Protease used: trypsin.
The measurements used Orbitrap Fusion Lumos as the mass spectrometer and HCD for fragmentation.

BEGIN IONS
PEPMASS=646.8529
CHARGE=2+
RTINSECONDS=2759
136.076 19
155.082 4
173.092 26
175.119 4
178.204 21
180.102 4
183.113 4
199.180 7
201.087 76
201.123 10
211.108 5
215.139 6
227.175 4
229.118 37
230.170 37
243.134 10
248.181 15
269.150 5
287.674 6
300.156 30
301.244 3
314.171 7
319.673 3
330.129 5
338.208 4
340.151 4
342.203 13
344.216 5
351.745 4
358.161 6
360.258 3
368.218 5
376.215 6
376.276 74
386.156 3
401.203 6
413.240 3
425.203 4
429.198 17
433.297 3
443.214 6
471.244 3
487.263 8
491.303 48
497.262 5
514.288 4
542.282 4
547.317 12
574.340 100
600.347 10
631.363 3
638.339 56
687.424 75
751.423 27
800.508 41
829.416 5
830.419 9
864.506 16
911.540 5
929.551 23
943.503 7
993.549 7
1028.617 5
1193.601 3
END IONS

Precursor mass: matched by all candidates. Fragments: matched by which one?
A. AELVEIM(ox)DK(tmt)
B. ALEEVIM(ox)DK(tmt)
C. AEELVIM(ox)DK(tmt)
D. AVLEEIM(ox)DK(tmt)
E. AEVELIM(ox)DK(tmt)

E, which is AEVELIM(ox)DK(tmt).

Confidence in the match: 99%
Marked peaks: 173.092 (a2); 201.087 (b2); 230.170 (whole tag); 300.156 (b3); 340.151 (EVE-H2O internal); 342.203 (VEL internal); 344.216 (y4-CH4SO(2+)); 358.161 (EVE internal); 376.215 (y4(2+)); 376.276 (y1); 401.203 (a4); 429.198 (b4); 471.244 (EVEL internal); 491.303 (y2); 514.288 (a5); 542.282 (b5); 574.340 (y3-CH4SO); 638.339 (y3); 687.424 (y4-CH4SO); 751.423 (y4); 800.508 (y5-CH4SO); 864.506 (y5); 929.551 (y6-CH4SO); 993.549 (y6); 1028.617 (y7-CH4SO)